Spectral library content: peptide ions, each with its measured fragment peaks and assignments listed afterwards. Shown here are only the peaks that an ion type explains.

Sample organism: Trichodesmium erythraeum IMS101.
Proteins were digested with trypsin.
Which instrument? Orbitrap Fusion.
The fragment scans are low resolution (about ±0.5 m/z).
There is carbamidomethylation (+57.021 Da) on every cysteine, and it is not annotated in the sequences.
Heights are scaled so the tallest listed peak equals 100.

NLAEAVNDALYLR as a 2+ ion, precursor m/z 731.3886
175.03	25	y1
200.10	100	a2
211.08	10	b2-NH3
228.03	60	b2
282.02	14	b3-NH3
288.11	12	y2
299.15	34	b3
411.18	15	b4-NH3
428.18	18	b4
451.20	15	y3
481.19	14	b5-H2O
499.15	13	b5
635.31	54	y5
636.26	17	y5 isotope
750.36	20	y6
864.35	56	y7
865.34	26	y7 isotope
963.45	59	y8
964.40	16	y8 isotope
1034.46	67	y9
1035.45	46	y9 isotope
1163.48	77	y10
1164.47	46	y10 isotope
1234.54	92	y11
1235.53	51	y11 isotope
Confidence: 99%

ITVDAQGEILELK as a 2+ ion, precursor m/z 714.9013
147.09	36	y1
187.03	92	a2
197.07	59	b2-H2O
215.11	100	b2
260.04	44	y2
389.17	39	y3
472.21	45	a5
485.16	34	y4-NH3
502.27	63	y4
615.22	45	y5
801.36	97	y7
802.38	55	y7 isotope
912.41	45	y8-NH3
927.26	32	b9
1000.46	73	y9
1115.49	86	y10
1116.55	31	y10 isotope
1214.52	32	y11
Confidence: 99%

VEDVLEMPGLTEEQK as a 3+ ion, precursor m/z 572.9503
201.13	35	a2
229.09	35	b2
258.04	26	y2-NH3
344.10	71	b3
374.17	23	y6 2+
443.12	29	b4
451.12	65	y8 2+
542.16	30	b10 2+
556.18	39	b5
634.26	45	y5
804.33	80	y7
901.32	100	y8
902.23	57	y8 isotope
Confidence: 99%